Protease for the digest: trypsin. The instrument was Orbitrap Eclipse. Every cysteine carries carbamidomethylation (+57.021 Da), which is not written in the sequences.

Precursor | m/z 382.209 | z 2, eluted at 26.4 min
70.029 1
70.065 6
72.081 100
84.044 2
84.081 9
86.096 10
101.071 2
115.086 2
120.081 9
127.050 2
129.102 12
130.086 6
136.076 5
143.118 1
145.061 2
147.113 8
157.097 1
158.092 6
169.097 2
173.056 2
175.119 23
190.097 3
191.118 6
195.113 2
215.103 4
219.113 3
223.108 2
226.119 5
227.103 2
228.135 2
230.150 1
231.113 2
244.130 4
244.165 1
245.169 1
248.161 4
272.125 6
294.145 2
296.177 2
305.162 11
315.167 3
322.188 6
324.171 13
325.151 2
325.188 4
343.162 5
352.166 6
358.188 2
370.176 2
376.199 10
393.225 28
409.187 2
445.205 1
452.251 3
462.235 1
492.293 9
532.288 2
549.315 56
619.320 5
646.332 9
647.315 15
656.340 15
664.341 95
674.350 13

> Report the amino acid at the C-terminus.
Arginine, R.

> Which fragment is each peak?
imm(V) (72.081), y6 (664.341), y5 (549.315), y3 (393.225), y1 (175.119), y6-NH3 (647.315), int. GV-CO (129.102), y2-NH3 (305.162), y3-NH3 (376.199), y4 (492.293), imm(F) (120.081), y2 (322.188), y1-NH3 (158.092), b3 (272.125), int. AF-CO (191.118), int. N[Deamidated]GVA (343.162), a3 (244.130), b2 (215.103), int. AF (219.113), int. GVA (228.135), y5-NH3 (532.288), int. N[Deamidated]G (173.056), int. N[Deamidated]G-CO (145.061), int. GV (157.097)

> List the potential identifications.
VN[Deamidated]GVAFR
Est. probability: 99%
Other candidates: none in contention

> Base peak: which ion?
Peak at m/z 72.081, assigned imm(V): the immonium ion of valine.

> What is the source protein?
Protein TIC 22-like, chloroplastic (KIW84_071927, A0A9D4VM10, Pisum sativum), residues 148 to 154.